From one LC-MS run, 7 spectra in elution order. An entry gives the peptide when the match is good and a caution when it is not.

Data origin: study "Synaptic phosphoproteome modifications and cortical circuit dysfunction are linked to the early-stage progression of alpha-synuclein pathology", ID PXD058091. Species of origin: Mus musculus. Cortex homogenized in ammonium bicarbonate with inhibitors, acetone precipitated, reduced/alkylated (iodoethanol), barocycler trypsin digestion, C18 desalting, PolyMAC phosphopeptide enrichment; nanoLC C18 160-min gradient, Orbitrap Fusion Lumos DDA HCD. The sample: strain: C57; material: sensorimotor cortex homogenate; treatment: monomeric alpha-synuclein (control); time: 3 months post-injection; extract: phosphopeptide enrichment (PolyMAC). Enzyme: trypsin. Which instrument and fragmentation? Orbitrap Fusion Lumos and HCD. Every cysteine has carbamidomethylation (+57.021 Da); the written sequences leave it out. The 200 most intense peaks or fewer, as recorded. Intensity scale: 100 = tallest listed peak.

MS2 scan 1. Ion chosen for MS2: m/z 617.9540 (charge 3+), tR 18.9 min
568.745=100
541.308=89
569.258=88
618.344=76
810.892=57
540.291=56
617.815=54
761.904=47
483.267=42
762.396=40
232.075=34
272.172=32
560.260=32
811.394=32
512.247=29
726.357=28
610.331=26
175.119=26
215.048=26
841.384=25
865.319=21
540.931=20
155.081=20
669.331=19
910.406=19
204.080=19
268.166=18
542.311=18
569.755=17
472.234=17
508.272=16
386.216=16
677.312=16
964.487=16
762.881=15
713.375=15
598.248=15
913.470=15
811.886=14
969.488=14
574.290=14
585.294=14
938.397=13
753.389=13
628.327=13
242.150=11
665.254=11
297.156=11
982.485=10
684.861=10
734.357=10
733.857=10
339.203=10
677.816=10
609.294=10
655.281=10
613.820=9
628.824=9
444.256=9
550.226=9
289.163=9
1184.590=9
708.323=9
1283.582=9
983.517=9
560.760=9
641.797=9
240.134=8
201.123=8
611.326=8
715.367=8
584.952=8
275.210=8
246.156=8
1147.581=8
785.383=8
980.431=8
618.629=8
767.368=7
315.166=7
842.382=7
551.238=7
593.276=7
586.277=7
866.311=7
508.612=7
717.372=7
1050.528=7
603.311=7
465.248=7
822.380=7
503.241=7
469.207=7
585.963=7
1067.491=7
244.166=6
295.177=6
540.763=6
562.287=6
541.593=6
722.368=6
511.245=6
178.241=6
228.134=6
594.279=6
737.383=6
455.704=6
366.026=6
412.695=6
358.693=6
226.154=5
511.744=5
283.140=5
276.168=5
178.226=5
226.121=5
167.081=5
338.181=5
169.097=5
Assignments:
175.119 → y1
276.168 → y2
444.256 → y4
541.308 → y5
1067.491 → y10
641.797 → y13++
677.312 → y14++
733.857 → y15++
810.892 → y17++
540.931 → y17+++
232.075 → b2
610.331 → y6-H3PO4
1184.590 → y13-H3PO4
628.327 → y14-H3PO4++
684.861 → y15-H3PO4++
713.375 → y16-H3PO4++
761.904 → y17-H3PO4++
204.080 → a2
585.294 → parent-H3PO4+++
242.150 → int. GLA
268.166 → int. PGL
339.203 → int. PGLA
542.311 → y5 13C
628.824 → y14-H3PO4++ 13C
677.816 → y14++ 13C
734.357 → y15++ 13C
811.394 → y17++ 13C
Putative peptide: ACPGLAGSASGSKS(ph)PPATR (90%); alternatively ACPGLAGSASGS(ph)KSPPATR (5%)
Mods: phosphorylation on S14; Monoisotopic mass: 1850.8346 Da; Precursor mass error: +3.0 ppm; Explained intensity: 29%; Source protein: Protein capicua homolog (Cic, Q924A2); Protein's organism: Mus musculus

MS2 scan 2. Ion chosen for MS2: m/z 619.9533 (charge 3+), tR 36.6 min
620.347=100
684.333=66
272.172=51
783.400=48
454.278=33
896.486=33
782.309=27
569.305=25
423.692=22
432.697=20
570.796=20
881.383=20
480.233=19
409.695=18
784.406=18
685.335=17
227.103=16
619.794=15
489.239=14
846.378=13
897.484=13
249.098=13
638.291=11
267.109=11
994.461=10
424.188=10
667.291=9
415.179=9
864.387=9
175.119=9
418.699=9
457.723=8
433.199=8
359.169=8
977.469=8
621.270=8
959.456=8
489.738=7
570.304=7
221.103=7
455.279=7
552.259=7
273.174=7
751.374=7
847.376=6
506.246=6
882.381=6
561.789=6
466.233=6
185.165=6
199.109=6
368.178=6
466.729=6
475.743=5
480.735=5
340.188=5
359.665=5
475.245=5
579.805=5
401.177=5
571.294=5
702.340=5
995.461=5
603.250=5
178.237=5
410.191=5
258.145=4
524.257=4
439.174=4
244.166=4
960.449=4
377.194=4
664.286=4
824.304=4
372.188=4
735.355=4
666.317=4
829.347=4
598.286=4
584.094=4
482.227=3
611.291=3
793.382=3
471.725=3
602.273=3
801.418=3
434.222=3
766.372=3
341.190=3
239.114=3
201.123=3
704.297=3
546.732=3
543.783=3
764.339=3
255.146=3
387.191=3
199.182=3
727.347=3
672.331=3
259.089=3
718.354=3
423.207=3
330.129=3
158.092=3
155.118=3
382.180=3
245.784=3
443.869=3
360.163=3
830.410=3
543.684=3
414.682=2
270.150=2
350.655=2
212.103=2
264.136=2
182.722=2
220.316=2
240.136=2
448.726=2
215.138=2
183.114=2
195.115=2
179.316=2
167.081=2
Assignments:
175.119 → y1
272.172 → y2
439.174 → y3
552.259 → y4
667.291 → y5
782.309 → y6
881.383 → y7
994.461 → y8
267.109 → b2
524.257 → b4
638.291 → b5
735.355 → b6
368.178 → b6++
864.387 → b7
432.697 → b7++
977.469 → b8
489.239 → b8++
158.092 → y1-NH3
255.146 → y2-NH3
454.278 → y4-H3PO4
569.305 → y5-H3PO4
684.333 → y6-H3PO4
783.400 → y7-H3PO4
896.486 → y8-H3PO4
561.789 → y10-H3PO4++
602.273 → y10-NH3++
249.098 → b2-H2O
377.194 → b3-H2O
506.246 → b4-H2O
359.169 → b6-H2O++
359.665 → b6-NH3++
846.378 → b7-H2O
423.692 → b7-H2O++
424.188 → b7-NH3++
959.456 → b8-H2O
480.233 → b8-H2O++
793.382 → b14-H3PO4++
239.114 → a2
199.109 → int. PE-CO
212.103 → int. NP
227.103 → int. PE
240.136 → int. KE-H2O
258.145 → int. KE
330.129 → int. VDD
340.188 → int. PEL
372.188 → int. KEN
273.174 → y2 13C
433.199 → b7++ 13C
455.279 → y4-H3PO4 13C
480.735 → b8-H2O++ 13C
489.738 → b8++ 13C
570.304 → y5-H3PO4 13C
685.335 → y6-H3PO4 13C
784.406 → y7-H3PO4 13C
847.376 → b7-H2O 13C
882.381 → y7 13C
897.484 → y8-H3PO4 13C
995.461 → y8 13C
Putative peptide: EHKENPELVDDLS(ph)PR (99%)
Mods: phosphorylation on S13; Monoisotopic mass: 1856.8306 Da; Precursor mass error: +4.0 ppm; Explained intensity: 64%; Source protein: Protein piccolo (Pclo, Q9QYX7); Protein's organism: Mus musculus

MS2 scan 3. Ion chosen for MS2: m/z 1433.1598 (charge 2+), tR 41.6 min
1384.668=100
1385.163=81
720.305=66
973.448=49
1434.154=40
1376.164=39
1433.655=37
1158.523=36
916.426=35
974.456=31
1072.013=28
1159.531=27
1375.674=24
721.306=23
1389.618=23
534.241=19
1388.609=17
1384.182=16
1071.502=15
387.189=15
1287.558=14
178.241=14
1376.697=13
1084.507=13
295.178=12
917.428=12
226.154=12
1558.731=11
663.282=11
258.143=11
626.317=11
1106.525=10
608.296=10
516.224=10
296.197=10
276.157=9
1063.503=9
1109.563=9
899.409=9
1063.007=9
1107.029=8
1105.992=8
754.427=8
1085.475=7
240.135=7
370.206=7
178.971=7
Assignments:
276.157 → y2
534.241 → y4
663.282 → y5
720.305 → y6
916.426 → y8
973.448 → y9
1158.523 → y11
1287.558 → y12
1388.609 → y13
1558.731 → y15
1071.502 → y20++
258.143 → y2-H2O
387.189 → y3-H2O
516.224 → y4-H2O
899.409 → y8-NH3
1063.007 → y20-NH3++
296.197 → b3-H2O
626.317 → b6-H3PO4
1384.182 → parent-H3PO4++
226.154 → int. PK
721.306 → y6 13C
917.428 → y8 13C
974.456 → y9 13C
1063.503 → y20-NH3++ 13C
1072.013 → y20++ 13C
1159.531 → y11 13C
1389.618 → y13 13C
Putative peptide: LTVENS(ph)PKQETGITEGQGPVGEEEEK (80%); alternatively LT(ph)VENSPKQETGITEGQGPVGEEEEK (5%)
Source protein: Density-regulated protein (Denr, Q9CQJ6); Protein's organism: Mus musculus

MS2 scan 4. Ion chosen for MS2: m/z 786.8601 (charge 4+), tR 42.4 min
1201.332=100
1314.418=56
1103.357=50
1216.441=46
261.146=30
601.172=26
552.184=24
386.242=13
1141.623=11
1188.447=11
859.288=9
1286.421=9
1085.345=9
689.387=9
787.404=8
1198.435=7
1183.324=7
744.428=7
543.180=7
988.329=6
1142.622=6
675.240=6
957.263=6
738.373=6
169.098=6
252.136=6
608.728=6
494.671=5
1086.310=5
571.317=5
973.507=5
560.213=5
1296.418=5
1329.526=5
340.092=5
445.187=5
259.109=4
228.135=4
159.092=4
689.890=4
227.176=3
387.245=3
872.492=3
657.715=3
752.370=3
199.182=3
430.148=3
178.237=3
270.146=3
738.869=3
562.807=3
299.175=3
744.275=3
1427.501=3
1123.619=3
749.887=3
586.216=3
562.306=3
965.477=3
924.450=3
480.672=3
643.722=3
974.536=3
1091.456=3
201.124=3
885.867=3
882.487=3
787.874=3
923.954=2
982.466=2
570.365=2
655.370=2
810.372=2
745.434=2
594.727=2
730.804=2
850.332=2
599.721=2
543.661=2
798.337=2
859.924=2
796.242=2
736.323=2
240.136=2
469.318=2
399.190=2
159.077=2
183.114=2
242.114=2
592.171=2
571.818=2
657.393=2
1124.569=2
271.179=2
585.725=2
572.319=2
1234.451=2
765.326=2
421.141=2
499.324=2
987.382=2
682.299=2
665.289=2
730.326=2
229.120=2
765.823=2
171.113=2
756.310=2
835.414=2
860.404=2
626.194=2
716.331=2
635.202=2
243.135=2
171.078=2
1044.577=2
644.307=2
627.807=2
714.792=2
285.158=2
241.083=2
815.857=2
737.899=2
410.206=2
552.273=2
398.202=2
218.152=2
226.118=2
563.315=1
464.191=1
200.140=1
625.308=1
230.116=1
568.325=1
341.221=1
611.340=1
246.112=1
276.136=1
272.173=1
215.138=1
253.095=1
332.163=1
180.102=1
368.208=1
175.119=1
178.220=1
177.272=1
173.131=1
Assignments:
218.152 → y2
386.242 → y4
499.324 → y5
570.365 → y6
657.393 → y7
744.428 → y8
872.492 → y9
1044.577 → y11
1141.623 → y12
571.317 → y12++
159.077 → b2
340.092 → b3
200.140 → y2-H2O
201.124 → y2-NH3
271.179 → y3-H2O
1123.619 → y12-H2O
562.306 → y12-H2O++
562.807 → y12-NH3++
835.414 → y17-NH3++
242.114 → b3-H3PO4
410.206 → b5-H3PO4
1091.456 → b11-H3PO4
586.216 → b11-H2O++
387.245 → y4 13C
571.818 → y12++ 13C
572.319 → y12++ 13C2
745.434 → y8 13C
1142.622 → y12 13C
Putative peptide: SAT(ph)PATDGRAT(ph)PATEESTVPATQSSALPAAK (50%); alternatively S(ph)ATPATDGRAT(ph)PATEESTVPATQSSALPAAK (10%); alternatively SAT(ph)PATDGRATPATEES(ph)TVPATQSSALPAAK (10%); alternatively SAT(ph)PATDGRATPATEEST(ph)VPATQSSALPAAK (5%)

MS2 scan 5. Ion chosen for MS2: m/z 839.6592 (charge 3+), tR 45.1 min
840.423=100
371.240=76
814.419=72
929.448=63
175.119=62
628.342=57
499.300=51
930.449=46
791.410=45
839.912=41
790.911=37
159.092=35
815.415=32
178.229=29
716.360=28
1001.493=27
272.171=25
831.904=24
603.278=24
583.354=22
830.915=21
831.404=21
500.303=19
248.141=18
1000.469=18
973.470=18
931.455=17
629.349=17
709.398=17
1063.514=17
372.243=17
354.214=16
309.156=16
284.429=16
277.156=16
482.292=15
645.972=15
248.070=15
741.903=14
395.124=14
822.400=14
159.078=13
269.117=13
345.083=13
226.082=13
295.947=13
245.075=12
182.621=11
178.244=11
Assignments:
175.119 → y1
371.240 → y3
499.300 → y4
628.342 → y5
814.419 → y6
929.448 → y7
159.078 → b2
354.214 → y3-NH3
245.075 → int. DE
159.092 → imm W
372.243 → y3 13C
500.303 → y4 13C
629.349 → y5 13C
815.415 → y6 13C
930.449 → y7 13C
931.455 → y7 13C2
Putative peptide: SADCS(ph)VQTDDEDNADWEQPVR (60%); alternatively SADCSVQT(ph)DDEDNADWEQPVR (15%); alternatively S(ph)ADCSVQTDDEDNADWEQPVR (10%)
Source protein: Protein bassoon (Bsn, O88737); Protein's organism: Mus musculus

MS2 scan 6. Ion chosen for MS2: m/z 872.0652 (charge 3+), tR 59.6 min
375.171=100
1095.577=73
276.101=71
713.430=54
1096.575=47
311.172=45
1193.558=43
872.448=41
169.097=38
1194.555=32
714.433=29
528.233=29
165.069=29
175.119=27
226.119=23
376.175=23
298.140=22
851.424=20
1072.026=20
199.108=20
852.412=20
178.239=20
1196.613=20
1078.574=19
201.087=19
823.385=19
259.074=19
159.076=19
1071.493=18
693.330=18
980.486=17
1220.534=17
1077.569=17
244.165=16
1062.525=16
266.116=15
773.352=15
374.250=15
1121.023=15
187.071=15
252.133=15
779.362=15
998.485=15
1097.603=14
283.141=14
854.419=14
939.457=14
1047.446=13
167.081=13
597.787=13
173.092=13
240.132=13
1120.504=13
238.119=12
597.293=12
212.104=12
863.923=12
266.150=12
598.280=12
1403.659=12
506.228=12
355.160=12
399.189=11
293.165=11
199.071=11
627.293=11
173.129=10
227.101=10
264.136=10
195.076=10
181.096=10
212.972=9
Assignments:
175.119 → y1
374.250 → y3
713.430 → y6
1193.558 → y10
1120.504 → y20++
276.101 → b2
375.171 → b3
773.352 → b7
1220.534 → b22++
1095.577 → y10-H3PO4
1196.613 → y11-H3PO4
212.104 → b2-CH4SO
259.074 → b2-NH3
311.172 → b3-CH4SO
399.189 → int. PTAE
528.233 → int. PTAEE
376.175 → b3 13C
714.433 → y6 13C
1096.575 → y10-H3PO4 13C
1194.555 → y10 13C
Putative peptide: M(ox)QVPTAEEMSSLTPESS(ph)PELAKR (75%); alternatively M(ox)QVPTAEEMSSLTPES(ph)SPELAKR (10%)
Source protein: Serine/threonine-protein kinase BRSK1 (Brsk1, Q5RJI5); Protein's organism: Mus musculus

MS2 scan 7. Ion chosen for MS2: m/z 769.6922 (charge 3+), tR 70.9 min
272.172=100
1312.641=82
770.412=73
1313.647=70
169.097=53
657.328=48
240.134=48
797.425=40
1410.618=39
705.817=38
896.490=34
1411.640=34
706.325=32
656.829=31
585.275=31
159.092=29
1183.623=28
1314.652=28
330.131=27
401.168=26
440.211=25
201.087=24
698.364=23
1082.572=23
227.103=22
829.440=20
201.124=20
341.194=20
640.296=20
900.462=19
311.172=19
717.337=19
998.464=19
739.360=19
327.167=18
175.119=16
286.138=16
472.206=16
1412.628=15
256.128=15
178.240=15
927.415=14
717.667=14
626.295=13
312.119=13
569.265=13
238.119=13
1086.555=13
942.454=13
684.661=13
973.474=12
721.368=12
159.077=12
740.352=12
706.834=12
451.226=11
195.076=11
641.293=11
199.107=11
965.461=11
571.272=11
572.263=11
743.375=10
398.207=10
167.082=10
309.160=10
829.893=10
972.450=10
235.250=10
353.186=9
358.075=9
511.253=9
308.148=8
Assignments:
175.119 → y1
272.172 → y2
927.415 → y7
998.464 → y8
1410.618 → y11
705.817 → y11++
159.077 → b2
256.128 → b3
327.167 → b4
398.207 → b5
341.194 → y3-H3PO4
829.440 → y7-H3PO4
900.462 → y8-H3PO4
1086.555 → y9-H3PO4
1312.641 → y11-H3PO4
656.829 → y11-H3PO4++
238.119 → b3-H2O
309.160 → b4-H2O
451.226 → b6-H2O
240.134 → int. PAA
311.172 → int. PAAA
312.119 → int. AEE-H2O
330.131 → int. AEE
401.168 → int. AAEE
440.211 → int. PAAAE
159.092 → imm W
657.328 → y11-H3PO4++ 13C
706.325 → y11++ 13C
1313.647 → y11-H3PO4 13C
1314.652 → y11-H3PO4 13C2
Putative peptide: ASPAAAEEAVPEWASCLKS(ph)PR (98%)
Mods: phosphorylation on S19; Monoisotopic mass: 2306.0402 Da; Precursor mass error: +6.3 ppm; Explained intensity: 52%; Source protein: Synaptopodin (Synpo, Q8CC35); Protein's organism: Mus musculus